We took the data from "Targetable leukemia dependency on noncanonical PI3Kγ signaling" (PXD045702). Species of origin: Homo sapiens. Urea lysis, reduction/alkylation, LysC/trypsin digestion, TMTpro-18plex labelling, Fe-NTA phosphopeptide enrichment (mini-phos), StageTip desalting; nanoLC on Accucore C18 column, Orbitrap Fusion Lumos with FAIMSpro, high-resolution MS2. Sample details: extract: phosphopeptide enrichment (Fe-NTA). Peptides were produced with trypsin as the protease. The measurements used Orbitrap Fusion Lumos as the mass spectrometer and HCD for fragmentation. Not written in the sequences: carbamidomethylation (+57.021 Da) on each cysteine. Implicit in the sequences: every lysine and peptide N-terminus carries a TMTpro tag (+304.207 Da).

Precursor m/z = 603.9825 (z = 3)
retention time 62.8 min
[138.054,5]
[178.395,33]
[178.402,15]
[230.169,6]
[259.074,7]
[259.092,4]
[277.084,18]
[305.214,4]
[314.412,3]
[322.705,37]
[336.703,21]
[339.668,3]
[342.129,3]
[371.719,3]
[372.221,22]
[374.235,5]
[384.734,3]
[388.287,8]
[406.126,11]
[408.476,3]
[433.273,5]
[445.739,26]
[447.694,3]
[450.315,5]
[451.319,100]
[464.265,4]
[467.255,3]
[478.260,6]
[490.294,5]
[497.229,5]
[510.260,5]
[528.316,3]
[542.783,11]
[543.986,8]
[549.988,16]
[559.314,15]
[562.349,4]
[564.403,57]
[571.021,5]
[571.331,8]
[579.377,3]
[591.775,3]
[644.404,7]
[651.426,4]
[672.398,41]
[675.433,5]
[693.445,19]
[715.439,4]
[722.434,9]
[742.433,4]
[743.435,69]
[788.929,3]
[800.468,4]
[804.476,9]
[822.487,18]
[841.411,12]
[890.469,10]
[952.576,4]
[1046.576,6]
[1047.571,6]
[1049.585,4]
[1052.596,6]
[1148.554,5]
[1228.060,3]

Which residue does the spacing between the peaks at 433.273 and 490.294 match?
The gap amounts to 57.021; the matching residue is glycine (G) at residue mass 57.021.

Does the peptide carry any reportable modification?
Yes. The peptide carries the following: phosphorylation on S3 and oxidation on M6.

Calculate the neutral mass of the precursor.
1808.926 Da, from (m/z − 1.00728) × 3.

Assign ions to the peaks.
451.319 [y1], 564.403 [y2], 693.445 [y3], 822.487 [y4], 433.273 [b1], 490.294 [b2], 841.411 [b5], 675.433 [y3-H2O], 804.476 [y4-H2O], 559.314 [b3-H3PO4], 672.398 [b4-H3PO4], 743.435 [b5-H3PO4], 890.469 [b6-H3PO4], 1148.554 [b8-H3PO4], 259.074 [int(M[Oxidation]E-H2O)], 259.092 [int(EE)], 277.084 [int(M[Oxidation]E)], 406.126 [int(M[Oxidation]EE)], 305.214 [tag ion]

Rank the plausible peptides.
QGS[Phospho]LAM[Oxidation]EELK
Confidence: 0.99

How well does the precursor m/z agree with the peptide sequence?
Calculated m/z 603.9820 implies an error of +0.9 ppm.

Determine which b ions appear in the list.
b1, b2 and b5.

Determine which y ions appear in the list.
y1, y2, y3 and y4.